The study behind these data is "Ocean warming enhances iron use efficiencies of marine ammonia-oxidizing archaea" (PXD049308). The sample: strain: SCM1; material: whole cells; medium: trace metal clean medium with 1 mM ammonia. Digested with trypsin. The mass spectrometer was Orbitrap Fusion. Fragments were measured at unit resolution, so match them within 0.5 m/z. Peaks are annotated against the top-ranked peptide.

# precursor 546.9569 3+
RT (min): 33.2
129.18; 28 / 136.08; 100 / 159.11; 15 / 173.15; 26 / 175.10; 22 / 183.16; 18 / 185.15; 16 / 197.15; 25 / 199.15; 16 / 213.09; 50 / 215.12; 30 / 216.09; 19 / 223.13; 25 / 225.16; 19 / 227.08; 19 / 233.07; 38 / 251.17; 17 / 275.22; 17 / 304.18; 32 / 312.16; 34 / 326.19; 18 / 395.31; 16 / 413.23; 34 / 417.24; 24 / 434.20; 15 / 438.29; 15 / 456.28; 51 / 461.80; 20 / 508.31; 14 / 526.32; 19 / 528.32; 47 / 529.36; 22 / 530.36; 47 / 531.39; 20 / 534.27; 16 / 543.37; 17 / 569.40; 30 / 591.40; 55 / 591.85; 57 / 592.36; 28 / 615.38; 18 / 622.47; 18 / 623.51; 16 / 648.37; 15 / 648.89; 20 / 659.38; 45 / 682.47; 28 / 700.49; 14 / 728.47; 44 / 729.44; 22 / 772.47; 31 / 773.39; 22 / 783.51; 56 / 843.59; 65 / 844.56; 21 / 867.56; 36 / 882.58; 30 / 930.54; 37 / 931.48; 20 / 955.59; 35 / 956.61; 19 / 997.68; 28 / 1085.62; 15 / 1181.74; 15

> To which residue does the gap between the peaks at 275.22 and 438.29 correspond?
Delta = 163.07; match: tyrosine (Y) (residue mass 163.06).

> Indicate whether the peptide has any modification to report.
No, none to report.

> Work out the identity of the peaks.
136.08 (imm Y), 591.40 (y9(2+)), 955.59 (y7), 215.12 (a2), 225.16 (b2-18), 956.61 (y7+i), 622.47 (y5), 326.19 (b3-18), 275.22 (y2), 159.11 (imm W), 648.37 (y10(2+)), 438.29 (y3), 1181.74 (y9)

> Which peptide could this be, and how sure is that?
ELTNPEFWALYKK
Estimated confidence: 99%

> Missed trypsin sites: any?
It contains 1, located after K12.

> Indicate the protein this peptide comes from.
Large ribosomal subunit protein eL19 (rpl19e, A9A587), residues 114 to 126.

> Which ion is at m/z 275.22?
m/z 275.22 is due to y2, that is, the last 2 residues (KK), charge 1+.